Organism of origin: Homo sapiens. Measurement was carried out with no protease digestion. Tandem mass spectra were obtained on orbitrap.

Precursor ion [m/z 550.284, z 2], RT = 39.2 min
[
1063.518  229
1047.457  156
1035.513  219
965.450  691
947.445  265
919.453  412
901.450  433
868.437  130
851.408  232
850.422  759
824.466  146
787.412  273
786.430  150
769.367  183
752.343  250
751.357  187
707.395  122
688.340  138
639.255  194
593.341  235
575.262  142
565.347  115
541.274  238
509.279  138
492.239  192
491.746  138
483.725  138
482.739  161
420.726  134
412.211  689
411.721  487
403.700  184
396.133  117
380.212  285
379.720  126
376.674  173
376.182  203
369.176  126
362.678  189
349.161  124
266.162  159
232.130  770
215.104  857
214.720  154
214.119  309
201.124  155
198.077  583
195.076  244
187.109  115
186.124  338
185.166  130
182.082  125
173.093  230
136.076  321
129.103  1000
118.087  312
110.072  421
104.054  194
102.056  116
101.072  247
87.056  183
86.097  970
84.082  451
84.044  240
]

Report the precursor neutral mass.
The calculation (m/z − 1.00728) × 2 returns 1098.553 Da.

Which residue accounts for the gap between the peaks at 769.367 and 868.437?
Gap of 99.070 observed, consistent with residue mass 99.068 for valine (V).

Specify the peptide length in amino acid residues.
Residues: 9.

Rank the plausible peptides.
QM(+15.99)HKDLVNV (confidence 0.99)

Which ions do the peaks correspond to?
84.044 is imm Q-NH3; 84.082 is imm K-NH3; 86.097 is imm L/I; 87.056 is imm N; 101.072 is a1; 104.054 is imm M; 110.072 is imm H; 118.087 is y1; 214.119 is y2-H2O; 215.104 is y2-NH3; 232.130 is y2; 266.162 is int(HK); 349.161 is b3-CH4SO; 376.182 is b6-H2O++; 376.674 is b6-NH3++; 396.133 is b3-NH3; 482.739 is b8-H2O++; 491.746 is b8++; 541.274 is parent-H2O++; 639.255 is b5-NH3; 751.357 is b6-H2O; 752.343 is b6-NH3; 769.367 is b6; 824.466 is y7; 850.422 is b7-H2O; 851.408 is b7-NH3; 868.437 is b7; 965.450 is b8-NH3

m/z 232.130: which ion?
Assignment for m/z 232.130: y2, i.e. the last 2 residues (NV), charge 1+.

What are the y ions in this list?
y1, y2 and y7.

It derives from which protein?
Utrophin (UTRN, P46939), residues 2920 to 2928.